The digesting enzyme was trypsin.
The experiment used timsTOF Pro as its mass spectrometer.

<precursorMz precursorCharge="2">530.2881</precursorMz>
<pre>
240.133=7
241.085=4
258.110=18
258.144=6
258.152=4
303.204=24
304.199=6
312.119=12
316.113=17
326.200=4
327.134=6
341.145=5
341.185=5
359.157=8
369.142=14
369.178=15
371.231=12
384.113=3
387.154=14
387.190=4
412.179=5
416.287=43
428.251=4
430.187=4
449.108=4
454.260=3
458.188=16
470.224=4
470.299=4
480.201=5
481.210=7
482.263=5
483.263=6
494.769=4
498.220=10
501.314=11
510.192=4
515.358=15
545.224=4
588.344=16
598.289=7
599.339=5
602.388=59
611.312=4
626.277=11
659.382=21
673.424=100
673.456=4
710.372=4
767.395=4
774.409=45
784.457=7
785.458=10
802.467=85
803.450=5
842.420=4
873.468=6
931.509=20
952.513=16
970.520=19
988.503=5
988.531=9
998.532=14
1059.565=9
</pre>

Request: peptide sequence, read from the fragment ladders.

The precursor m/z of 530.2881 at charge 2+ translates to a neutral mass of 1058.562 Da.

The y series is read from the C-terminus and starts from water plus a proton (19.018):
y 303.204: +284.186 = a gap that may be K + R (this step gives no order)
y 416.287: +113.083 = L/I
y 515.358: +99.071 = V
y 602.388: +87.030 = S
y 673.424: +71.036 = A
y 802.467: +129.043 = E
y 931.509: +129.042 = E
y 988.531: +57.022 = G
What remains between the final y ion and the whole peptide (MH+)? 71.04 = A

b series, read from the N-terminus, beginning at a proton (1.007):
b 258.110: +257.103 = a gap that may be A + W, or C(+57.02) + P, or E + Q (this step gives no order)
b 387.154: +129.044 = E
b 458.188: +71.034 = A
b 545.224: +87.036 = S

So far the sequence reads AGEEASVL[284.186 Da], with masses in place of the unread parts. I and L are not distinguished.

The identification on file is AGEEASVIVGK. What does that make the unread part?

284.186 = VGK (calculated 284.185)
Total: 1058.561 Da calculated, 1058.562 Da from the precursor.

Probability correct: 99%
Annotation: 673.42 [y7], 802.47 [y8], 602.39 [y6], 416.29 [y4], 303.20 [y3], 931.51 [y9], 970.52 [y10-H2O], 258.11 [b3], 316.11 [internal-GEE], 458.19 [b5], 515.36 [y5], 387.15 [b4], 369.14 [b4-H2O], 371.23 [internal-ASVI], 626.28 [b7-H2O], 988.53 [y10], 1059.57 [precursor], 359.16 [a4], 240.13 [internal-ASV-H2O], 784.46 [y8-H2O], 258.14 [internal-ASV], 545.22 [b6], 387.19 [internal-EASV], 494.77 [y10^2+]